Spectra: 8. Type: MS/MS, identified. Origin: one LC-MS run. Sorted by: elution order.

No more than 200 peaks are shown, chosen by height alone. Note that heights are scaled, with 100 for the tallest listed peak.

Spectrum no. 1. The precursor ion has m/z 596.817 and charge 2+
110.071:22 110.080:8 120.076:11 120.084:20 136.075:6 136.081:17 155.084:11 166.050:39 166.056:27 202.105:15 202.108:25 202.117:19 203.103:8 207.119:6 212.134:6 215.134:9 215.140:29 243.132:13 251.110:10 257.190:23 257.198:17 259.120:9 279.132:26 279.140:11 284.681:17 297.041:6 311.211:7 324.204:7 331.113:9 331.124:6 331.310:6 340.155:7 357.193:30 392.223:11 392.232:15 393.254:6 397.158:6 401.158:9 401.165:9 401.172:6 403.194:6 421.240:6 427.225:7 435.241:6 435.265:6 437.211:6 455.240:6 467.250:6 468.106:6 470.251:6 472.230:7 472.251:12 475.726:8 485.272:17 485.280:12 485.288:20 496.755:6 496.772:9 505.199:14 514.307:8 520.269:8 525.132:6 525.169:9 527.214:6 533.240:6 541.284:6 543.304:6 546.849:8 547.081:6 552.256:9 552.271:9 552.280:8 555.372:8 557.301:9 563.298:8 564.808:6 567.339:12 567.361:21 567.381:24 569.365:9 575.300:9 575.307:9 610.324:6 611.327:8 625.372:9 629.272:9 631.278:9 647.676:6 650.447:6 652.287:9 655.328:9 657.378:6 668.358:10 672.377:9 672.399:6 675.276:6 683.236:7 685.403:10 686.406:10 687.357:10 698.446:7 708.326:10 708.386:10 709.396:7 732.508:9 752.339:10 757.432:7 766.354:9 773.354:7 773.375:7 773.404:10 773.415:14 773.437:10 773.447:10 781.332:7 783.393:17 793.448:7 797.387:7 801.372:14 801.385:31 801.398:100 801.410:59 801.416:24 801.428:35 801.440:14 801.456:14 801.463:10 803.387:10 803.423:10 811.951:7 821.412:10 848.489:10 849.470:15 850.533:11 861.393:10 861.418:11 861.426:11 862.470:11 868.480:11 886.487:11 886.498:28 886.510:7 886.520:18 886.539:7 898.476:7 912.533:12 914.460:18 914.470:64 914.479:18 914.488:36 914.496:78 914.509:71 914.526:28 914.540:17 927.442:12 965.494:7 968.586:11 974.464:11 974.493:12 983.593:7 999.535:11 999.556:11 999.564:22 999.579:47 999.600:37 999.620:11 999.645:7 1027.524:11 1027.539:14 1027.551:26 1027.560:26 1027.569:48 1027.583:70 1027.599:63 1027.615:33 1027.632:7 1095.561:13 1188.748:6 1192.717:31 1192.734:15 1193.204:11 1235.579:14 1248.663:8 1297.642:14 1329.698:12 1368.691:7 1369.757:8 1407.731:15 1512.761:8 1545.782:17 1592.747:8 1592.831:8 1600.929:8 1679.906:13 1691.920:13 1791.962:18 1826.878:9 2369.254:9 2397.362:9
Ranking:
1) AERLTTELIM[+15.9949] (probable, 90%)
Explained peaks: 166.056 = y1, 215.140 = y2-CH4SO, 279.140 = y2, 357.193 = b3, 392.223 = y3, 496.772 = y8 2+, 672.377 = b6, 773.415 = a7, 783.393 = b7-H2O, 801.410 = b7, 886.498 = a8, 914.496 = b8, 1027.583 = b9

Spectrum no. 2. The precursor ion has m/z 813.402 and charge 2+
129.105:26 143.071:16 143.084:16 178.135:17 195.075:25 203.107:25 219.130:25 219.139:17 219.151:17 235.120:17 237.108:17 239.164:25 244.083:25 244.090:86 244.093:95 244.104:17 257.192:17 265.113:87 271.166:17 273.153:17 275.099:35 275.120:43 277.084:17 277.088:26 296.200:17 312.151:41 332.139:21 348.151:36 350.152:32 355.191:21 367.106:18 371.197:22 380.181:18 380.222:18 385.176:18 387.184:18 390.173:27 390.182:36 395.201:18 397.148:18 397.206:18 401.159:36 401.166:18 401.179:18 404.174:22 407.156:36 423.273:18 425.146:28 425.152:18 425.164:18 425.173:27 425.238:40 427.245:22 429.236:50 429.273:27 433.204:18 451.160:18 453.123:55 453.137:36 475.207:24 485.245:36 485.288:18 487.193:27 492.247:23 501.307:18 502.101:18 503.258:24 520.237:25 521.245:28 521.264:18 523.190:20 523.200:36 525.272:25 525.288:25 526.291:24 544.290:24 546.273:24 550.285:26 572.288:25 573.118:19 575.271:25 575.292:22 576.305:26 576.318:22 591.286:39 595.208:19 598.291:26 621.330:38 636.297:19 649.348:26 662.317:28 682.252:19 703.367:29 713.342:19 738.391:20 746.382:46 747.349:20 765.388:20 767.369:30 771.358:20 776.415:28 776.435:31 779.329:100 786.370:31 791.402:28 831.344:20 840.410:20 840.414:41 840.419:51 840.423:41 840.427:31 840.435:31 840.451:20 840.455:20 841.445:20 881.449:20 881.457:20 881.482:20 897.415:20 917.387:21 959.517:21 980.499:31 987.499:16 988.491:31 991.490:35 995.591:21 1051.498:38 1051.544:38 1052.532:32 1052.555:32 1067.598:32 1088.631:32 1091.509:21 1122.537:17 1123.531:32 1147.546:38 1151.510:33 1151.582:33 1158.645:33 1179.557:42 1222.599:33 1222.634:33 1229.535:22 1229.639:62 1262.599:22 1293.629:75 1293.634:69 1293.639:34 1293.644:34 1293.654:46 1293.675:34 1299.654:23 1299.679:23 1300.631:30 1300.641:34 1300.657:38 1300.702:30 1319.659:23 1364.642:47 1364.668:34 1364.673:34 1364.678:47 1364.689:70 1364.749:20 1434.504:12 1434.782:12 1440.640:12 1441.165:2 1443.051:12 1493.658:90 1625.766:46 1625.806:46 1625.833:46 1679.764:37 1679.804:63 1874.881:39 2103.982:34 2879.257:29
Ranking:
1) LEM[+15.9949]LSLHPDVAAAEN (probable, 90%)
Explained peaks: 244.093 = y2-H2O, 390.173 = b3, 404.174 = y4, 475.207 = y5, 485.245 = b4-H2O, 503.258 = b4, 526.291 = b5-CH4SO, 703.367 = b6, 776.435 = b7-CH4SO, 786.370 = y8, 840.427 = b7, 1123.531 = y11, 1151.582 = b10, 1222.599 = b11, 1293.654 = b12, 1319.659 = y13-CH4SO, 1364.689 = b13

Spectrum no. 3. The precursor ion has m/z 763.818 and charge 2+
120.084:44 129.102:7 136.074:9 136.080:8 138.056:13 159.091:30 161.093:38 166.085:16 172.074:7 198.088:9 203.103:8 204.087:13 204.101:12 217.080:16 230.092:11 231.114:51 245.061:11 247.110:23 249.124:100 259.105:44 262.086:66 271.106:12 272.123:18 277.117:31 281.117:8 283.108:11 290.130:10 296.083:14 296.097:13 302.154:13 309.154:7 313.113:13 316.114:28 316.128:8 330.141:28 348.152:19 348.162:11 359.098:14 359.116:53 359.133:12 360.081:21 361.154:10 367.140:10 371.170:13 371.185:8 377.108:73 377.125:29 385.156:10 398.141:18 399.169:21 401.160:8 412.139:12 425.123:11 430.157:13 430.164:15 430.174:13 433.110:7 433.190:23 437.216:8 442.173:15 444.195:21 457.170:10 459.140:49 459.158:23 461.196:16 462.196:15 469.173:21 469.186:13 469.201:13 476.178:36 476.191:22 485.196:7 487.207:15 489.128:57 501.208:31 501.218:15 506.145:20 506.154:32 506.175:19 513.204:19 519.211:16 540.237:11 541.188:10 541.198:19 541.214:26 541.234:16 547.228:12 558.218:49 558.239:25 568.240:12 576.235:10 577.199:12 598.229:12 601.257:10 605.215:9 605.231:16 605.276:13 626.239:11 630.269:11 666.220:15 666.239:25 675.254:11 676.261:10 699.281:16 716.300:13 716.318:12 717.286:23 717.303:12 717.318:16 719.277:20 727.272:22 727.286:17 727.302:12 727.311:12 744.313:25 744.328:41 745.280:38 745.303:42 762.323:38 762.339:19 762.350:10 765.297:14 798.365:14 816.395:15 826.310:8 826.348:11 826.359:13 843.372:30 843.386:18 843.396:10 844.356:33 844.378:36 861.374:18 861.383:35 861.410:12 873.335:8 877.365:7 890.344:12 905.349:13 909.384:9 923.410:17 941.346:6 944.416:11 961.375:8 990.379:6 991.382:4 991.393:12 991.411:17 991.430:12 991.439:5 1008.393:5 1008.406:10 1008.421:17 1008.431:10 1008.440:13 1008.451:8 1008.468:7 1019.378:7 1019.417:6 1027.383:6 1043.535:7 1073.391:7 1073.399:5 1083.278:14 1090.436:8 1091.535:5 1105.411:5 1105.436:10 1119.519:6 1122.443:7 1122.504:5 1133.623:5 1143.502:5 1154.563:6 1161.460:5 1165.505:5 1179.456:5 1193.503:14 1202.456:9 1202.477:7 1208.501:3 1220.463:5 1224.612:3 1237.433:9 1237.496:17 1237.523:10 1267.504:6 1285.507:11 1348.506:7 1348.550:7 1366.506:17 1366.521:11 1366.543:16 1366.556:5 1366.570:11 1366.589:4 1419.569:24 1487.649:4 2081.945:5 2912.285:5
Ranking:
1) EFANGGWVM[+15.9949]NDEAA (secure, 99%)
Explained peaks: 159.091 = imm W, 161.093 = y2, 249.124 = a2, 259.105 = b2-H2O, 272.123 = y3-H2O, 277.117 = b2, 290.130 = y3, 316.114 = DEA internal, 330.141 = b3-H2O, 348.152 = b3, 359.116 = NDE internal, 361.154 = VM[+15.9949]N internal, 430.157 = NDEA internal, 433.190 = WVM[+15.9949] internal, 444.195 = b4-H2O, 476.178 = VM[+15.9949]ND internal, 501.208 = b5-H2O, 506.154 = M[+15.9949]NDE internal, 519.211 = b5, 547.228 = WVM[+15.9949]N internal, 558.239 = b6-H2O, 576.235 = b6, 666.239 = y6, 744.313 = b7-H2O, 745.303 = b7-NH3, 843.372 = b8-H2O, 844.356 = b8-NH3, 861.383 = b8, 990.379 = y9-H2O, 991.382 = y9-H2O M+1, 991.411 = b9-NH3, 1008.406 = y9, 1008.421 = b9, 1105.436 = b10-NH3, 1122.443 = b10, 1161.460 = y11-H2O, 1179.456 = y11, 1220.463 = b11-NH3, 1237.496 = b11, 1348.506 = b12-H2O, 1366.543 = b12, 1419.569 = b13-H2O

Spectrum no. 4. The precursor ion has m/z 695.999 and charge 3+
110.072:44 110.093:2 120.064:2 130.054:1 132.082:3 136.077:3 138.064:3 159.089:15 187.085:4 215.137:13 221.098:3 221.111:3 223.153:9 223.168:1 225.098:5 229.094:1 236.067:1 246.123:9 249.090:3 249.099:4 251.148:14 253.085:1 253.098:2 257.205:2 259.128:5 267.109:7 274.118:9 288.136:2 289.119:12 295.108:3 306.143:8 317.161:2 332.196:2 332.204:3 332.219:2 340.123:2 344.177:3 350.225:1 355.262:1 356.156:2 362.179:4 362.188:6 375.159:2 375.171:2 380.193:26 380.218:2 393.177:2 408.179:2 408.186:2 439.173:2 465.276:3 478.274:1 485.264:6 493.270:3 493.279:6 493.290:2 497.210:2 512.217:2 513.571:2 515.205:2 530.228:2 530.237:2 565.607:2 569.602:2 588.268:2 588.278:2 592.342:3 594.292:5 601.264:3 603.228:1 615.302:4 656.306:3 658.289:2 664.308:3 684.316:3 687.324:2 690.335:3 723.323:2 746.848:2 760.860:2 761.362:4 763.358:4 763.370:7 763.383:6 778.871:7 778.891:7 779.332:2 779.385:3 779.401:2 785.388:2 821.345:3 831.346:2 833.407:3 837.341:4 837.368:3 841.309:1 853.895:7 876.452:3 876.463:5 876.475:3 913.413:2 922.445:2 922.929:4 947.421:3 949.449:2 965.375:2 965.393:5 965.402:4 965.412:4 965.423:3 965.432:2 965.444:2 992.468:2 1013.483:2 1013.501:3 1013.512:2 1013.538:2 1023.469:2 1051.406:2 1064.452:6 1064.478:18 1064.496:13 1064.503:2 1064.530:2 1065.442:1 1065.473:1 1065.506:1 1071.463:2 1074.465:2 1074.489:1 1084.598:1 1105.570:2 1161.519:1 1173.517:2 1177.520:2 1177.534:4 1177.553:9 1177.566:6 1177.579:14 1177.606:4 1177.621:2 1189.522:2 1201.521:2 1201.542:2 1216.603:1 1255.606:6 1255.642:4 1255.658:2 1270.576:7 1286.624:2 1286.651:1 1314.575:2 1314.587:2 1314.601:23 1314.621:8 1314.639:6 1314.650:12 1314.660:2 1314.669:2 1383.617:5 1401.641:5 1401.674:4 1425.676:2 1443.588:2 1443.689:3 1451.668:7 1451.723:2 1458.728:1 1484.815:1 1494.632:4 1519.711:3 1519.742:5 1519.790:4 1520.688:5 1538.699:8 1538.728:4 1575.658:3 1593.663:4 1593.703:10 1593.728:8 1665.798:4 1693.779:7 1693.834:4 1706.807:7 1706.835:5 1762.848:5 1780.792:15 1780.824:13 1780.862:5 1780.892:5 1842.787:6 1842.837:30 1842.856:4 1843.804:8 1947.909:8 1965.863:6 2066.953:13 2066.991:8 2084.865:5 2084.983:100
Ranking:
1) LEHLVQYRTDWDHSWT (probable, 90%)
Explained peaks: 110.072 = imm H, 120.064 = y1, 136.077 = imm Y, 159.089 = imm W, 215.137 = a2, 288.136 = y2-H2O, 306.143 = y2, 340.123 = DHS internal, 362.179 = b3-H2O, 375.159 = y3-H2O, 380.193 = b3, 393.177 = y3, 439.173 = WDH internal, 478.274 = HLVQ internal, 493.279 = b4, 512.217 = y4-H2O, 515.205 = y8-H2O 2+, 530.237 = y4, 569.602 = y13 3+, 592.342 = b5, 778.871 = b12 2+, 831.346 = y6, 853.895 = y13 2+, 913.413 = y14-H2O 2+, 1255.642 = b10, 1494.632 = y11, 1538.728 = b12-H2O, 1593.703 = y12, 1665.798 = a13, 1693.834 = b13, 1706.807 = y13, 1762.848 = b14-H2O, 1780.824 = b14

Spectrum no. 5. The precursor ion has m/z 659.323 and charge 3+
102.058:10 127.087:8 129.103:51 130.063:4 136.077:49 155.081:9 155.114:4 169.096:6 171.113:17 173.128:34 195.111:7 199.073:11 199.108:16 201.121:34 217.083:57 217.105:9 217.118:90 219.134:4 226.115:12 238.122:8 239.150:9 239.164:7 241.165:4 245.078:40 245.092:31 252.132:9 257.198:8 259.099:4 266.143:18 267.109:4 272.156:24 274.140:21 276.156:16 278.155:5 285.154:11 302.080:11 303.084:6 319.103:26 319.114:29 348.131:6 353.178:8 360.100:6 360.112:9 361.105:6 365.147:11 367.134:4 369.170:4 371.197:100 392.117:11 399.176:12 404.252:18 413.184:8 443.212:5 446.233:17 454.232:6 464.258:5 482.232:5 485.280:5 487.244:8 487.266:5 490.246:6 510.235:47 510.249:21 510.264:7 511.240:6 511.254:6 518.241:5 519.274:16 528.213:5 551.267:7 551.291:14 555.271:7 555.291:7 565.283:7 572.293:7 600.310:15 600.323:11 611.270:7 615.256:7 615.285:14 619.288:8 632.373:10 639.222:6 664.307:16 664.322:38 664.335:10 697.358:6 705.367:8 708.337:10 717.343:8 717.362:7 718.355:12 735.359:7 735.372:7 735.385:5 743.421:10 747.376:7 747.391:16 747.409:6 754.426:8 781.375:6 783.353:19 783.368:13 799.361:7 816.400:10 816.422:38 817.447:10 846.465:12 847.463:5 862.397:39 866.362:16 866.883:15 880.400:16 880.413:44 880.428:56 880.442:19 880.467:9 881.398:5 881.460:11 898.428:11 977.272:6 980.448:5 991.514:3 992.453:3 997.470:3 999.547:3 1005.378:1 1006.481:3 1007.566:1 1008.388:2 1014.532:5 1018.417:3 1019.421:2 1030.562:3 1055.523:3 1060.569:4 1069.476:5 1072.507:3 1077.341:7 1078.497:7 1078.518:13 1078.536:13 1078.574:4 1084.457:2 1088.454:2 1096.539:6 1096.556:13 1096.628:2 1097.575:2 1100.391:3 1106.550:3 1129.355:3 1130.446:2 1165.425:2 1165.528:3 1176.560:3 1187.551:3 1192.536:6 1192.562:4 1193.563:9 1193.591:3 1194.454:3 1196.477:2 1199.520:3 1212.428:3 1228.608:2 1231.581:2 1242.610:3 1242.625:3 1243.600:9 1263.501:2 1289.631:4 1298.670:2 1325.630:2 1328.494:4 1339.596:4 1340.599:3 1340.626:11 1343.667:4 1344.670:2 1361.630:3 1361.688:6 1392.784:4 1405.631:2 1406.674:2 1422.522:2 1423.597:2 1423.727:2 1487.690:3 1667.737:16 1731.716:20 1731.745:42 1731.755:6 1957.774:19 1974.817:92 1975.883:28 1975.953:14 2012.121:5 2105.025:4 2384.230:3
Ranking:
1) TVAVNSYYPTPPAPM[+15.9949]PGPT (secure, 99%)
Explained peaks: 136.077 = imm Y, 173.128 = a2, 199.108 = y2-H2O, 201.121 = b2, 217.118 = y2, 252.132 = PGP internal, 272.156 = b3, 274.140 = y3, 285.154 = AVN internal, 353.178 = y4-H2O, 365.147 = NSY internal, 371.197 = y4, 413.184 = PAPM[+15.9949] internal, 454.232 = y5-CH4SO, 485.280 = b5, 510.235 = PPAPM[+15.9949] internal, 511.240 = PPAPM[+15.9949] internal M+1, 555.271 = b6-NH3, 572.293 = b6, 615.285 = y6, 717.343 = b7-H2O, 718.355 = b7-NH3, 735.372 = b7, 783.368 = y8, 816.422 = y9-CH4SO, 862.397 = y9-H2O, 880.413 = b8-H2O, 880.428 = y9, 898.428 = b8, 1078.518 = y11, 1096.539 = b10, 1176.560 = b11-NH3, 1193.563 = b11, 1343.667 = b13-H2O, 1344.670 = b13-H2O M+1, 1361.688 = b13, 1975.953 = parent

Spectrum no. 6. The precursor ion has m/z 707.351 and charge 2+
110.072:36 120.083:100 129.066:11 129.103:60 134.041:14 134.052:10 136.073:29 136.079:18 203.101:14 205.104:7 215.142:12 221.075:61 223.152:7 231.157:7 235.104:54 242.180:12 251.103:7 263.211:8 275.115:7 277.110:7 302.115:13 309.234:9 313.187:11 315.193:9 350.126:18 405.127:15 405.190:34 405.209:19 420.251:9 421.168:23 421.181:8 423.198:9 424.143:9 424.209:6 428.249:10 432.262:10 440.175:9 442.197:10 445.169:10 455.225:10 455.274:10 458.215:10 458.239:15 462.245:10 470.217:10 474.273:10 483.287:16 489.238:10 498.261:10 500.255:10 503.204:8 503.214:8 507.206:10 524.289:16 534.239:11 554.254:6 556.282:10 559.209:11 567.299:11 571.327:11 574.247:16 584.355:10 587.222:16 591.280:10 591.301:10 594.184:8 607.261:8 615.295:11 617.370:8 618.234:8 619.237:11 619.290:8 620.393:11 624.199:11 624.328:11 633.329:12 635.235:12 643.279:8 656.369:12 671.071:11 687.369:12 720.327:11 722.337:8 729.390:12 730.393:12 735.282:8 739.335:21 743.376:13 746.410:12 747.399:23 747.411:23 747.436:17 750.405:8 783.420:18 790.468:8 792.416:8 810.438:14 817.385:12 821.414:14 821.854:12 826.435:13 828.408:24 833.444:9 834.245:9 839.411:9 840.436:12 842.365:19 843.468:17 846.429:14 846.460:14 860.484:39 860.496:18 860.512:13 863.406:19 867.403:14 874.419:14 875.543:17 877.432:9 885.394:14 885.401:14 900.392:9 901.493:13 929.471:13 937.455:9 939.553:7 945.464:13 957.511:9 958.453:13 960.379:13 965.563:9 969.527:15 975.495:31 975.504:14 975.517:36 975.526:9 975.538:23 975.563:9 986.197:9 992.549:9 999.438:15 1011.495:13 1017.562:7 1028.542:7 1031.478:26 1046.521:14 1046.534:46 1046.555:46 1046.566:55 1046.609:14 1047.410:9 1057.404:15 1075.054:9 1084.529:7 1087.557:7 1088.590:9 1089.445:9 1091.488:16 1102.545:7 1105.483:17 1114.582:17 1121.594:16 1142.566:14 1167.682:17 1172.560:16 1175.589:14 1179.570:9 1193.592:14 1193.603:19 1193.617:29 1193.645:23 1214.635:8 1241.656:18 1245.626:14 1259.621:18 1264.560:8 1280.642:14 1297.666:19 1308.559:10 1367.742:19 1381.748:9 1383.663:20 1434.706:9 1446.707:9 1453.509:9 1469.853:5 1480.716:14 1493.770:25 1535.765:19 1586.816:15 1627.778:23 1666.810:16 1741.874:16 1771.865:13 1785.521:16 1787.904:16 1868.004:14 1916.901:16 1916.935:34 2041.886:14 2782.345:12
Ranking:
1) KVVQEYIDAFSD (secure, 99%)
Explained peaks: 120.083 = imm F, 136.073 = imm Y, 221.075 = y2, 421.168 = y4-H2O, 729.390 = b6-H2O, 747.399 = b6, 843.468 = b7-NH3, 860.484 = b7, 957.511 = b8-H2O, 975.517 = b8, 1028.542 = b9-H2O, 1046.555 = b9, 1175.589 = b10-H2O, 1193.617 = b10, 1280.642 = b11

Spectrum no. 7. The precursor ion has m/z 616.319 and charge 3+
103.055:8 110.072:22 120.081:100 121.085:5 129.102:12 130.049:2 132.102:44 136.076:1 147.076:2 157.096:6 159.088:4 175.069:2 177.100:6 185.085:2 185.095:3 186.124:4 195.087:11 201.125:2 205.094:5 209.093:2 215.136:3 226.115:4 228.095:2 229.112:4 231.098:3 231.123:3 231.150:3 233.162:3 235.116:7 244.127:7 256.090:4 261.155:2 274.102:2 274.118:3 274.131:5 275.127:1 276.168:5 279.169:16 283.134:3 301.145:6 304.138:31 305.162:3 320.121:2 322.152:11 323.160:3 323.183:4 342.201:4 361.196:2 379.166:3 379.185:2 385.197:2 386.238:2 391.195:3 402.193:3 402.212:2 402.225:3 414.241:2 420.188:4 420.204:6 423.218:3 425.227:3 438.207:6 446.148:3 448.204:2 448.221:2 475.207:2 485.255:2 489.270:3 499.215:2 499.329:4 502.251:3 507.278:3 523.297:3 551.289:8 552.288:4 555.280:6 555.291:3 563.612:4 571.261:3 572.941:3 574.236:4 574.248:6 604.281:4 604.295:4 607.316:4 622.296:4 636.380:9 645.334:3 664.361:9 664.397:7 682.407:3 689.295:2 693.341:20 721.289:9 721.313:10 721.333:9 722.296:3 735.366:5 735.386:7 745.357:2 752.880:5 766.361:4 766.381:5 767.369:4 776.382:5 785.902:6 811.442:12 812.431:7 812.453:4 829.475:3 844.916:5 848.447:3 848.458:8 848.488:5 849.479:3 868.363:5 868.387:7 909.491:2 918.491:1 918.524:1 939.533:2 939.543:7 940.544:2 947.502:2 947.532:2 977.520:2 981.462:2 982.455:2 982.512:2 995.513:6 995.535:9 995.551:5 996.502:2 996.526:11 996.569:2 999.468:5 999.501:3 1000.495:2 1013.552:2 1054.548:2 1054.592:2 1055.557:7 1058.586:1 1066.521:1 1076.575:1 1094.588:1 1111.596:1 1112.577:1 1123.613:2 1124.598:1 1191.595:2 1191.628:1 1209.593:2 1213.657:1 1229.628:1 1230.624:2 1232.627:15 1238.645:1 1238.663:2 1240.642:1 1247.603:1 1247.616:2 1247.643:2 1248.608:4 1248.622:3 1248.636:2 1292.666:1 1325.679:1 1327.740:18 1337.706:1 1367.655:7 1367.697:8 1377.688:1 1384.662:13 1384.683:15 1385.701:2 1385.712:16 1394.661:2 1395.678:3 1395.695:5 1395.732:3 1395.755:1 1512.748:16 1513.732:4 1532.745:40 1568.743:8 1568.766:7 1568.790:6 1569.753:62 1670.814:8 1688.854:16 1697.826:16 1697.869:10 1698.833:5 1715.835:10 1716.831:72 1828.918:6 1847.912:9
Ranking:
1) SPHGKDLLFKDSADGFL (secure, 99%)
Explained peaks: 110.072 = imm H, 120.081 = imm F, 121.085 = imm F M+1, 132.102 = y1, 157.096 = a2, 185.095 = b2, 274.102 = DSA internal, 279.169 = y2, 304.138 = b3-H2O, 322.152 = b3, 323.183 = HGK internal, 342.201 = DLL internal, 379.166 = b4, 391.195 = FKD internal, 438.207 = HGKD internal, 489.270 = b9-H2O 2+, 604.281 = b6-H2O, 622.296 = b6, 735.386 = b7, 776.382 = b15-NH3 2+, 848.458 = b8, 977.520 = b9-H2O, 981.462 = y9-H2O, 982.455 = y9-NH3, 995.535 = b9, 999.468 = y9, 1112.577 = y10, 1123.613 = b10, 1238.645 = b11, 1325.679 = b12, 1568.766 = b15, 1697.826 = b16-H2O, 1698.833 = b16-H2O M+1, 1715.835 = b16

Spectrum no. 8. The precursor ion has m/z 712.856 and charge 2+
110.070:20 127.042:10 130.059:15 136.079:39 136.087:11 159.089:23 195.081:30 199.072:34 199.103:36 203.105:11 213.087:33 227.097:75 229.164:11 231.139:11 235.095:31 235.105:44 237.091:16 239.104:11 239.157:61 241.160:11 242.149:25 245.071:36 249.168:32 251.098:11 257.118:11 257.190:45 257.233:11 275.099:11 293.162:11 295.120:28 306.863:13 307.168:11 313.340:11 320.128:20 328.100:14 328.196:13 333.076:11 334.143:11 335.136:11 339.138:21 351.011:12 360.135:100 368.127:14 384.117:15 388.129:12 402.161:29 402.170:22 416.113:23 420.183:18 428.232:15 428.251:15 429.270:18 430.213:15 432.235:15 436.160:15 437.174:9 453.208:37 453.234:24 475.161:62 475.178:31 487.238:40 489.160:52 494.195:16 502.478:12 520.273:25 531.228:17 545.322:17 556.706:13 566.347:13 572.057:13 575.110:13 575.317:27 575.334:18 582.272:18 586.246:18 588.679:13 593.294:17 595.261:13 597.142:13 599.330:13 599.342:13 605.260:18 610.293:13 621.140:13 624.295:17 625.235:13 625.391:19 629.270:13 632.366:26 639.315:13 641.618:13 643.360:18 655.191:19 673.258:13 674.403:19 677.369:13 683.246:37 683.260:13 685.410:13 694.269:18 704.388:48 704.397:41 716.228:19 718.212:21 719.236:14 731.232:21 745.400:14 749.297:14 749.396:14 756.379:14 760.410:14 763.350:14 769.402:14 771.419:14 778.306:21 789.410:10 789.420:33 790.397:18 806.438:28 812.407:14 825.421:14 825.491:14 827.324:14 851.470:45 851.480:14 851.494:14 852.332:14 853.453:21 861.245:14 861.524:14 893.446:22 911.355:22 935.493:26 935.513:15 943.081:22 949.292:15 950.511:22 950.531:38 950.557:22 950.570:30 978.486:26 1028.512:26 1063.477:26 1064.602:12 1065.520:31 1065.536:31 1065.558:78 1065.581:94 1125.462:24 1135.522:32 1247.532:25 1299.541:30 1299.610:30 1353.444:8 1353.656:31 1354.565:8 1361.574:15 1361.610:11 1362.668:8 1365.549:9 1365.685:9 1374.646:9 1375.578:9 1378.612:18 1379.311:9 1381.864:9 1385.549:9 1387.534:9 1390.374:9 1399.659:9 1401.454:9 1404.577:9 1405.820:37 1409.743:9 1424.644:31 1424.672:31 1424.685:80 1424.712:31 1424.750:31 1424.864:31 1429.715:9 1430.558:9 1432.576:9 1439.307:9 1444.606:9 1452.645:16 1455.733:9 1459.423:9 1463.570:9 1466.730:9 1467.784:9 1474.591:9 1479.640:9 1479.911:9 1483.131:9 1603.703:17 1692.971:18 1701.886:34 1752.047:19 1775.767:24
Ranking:
1) YLKDLAFVDPED (probable, 90%)
Explained peaks: 245.071 = y2-H2O, 360.135 = y3, 475.161 = y4, 520.273 = b4, 704.397 = b6, 851.470 = b7, 950.531 = b8, 1065.558 = b9, 1424.685 = parent

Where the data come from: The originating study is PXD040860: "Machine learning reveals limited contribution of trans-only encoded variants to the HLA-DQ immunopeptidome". Organism(s): Homo sapiens. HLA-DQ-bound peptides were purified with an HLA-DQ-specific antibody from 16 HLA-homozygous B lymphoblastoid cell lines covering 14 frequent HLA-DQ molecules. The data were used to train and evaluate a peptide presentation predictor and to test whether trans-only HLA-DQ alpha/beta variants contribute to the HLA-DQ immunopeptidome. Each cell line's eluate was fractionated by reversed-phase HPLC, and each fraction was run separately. Sample details: run type: fraction series; strain: IHW09084; material: HLA-homozygous B lymphoblastoid cells; medium: RPMI with 15% fetal bovine serum and sodium pyruvate; extract: HLA-DQ-bound peptides (SPVL3 antibody affinity eluate); fraction: RP-HPLC fraction 22. Protease digestion: not performed. The instrument was TripleTOF 5600.